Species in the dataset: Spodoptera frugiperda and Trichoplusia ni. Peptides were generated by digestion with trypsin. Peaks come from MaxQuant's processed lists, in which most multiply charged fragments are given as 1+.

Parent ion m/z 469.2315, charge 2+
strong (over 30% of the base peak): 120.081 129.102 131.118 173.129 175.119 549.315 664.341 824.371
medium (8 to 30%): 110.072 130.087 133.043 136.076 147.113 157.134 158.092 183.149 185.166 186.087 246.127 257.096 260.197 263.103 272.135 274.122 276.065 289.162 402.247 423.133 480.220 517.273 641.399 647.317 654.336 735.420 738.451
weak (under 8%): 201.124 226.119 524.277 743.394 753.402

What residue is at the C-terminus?
R = arginine.

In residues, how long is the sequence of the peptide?
Peptide length = 7 residues.

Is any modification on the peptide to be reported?
Yes. Present: carbamidomethylation on C2.

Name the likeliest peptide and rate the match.
LC(cam)DFINR
How sure: 0.99
Alternative assignments: none

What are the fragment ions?
imm. F 120.08, imm. C(cam) 133.04, y1-NH3+ 158.09, y1+ 175.12, a2+ 246.13, int DF 263.10, y2-NH3+ 272.14, b2+ 274.12, int C(cam)D 276.07, y2+ 289.16, y3+ 402.25, int C(cam)DF 423.13, y4+ 549.32, y5-NH3+ 647.32, y5+ 664.34, y6+ 824.37

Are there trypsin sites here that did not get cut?
Zero missed sites.

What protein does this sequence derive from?
SFRICE_003851 (SFRICE_003851, A0A2H1VWP9, Spodoptera frugiperda), residues 106 to 112 (other genes whose proteins hold it: 1).

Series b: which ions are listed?
b2.